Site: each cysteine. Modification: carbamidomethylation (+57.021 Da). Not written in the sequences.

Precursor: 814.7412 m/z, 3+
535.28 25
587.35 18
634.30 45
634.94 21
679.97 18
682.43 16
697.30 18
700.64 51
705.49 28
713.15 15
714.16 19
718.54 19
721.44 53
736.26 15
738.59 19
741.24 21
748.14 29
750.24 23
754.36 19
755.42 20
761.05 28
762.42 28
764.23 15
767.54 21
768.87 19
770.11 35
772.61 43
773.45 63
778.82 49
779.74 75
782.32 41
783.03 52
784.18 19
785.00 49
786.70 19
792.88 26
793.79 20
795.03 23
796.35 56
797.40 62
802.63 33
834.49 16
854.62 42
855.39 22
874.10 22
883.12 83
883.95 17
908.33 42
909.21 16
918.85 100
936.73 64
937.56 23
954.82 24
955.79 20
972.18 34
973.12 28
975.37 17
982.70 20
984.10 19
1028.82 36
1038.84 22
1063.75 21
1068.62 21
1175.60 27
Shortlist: no confident match

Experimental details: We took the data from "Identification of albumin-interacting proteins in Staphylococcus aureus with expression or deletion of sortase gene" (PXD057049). The sample comes from Staphylococcus aureus. Sample details: genotype: wild type; treatment: albumin bait; extract: albumin pull-down. Digest: trypsin. The mass spectrometer used was LTQ Orbitrap Elite, with CID as the fragmentation method. Fragments were measured at unit resolution, so match them within 0.5 m/z.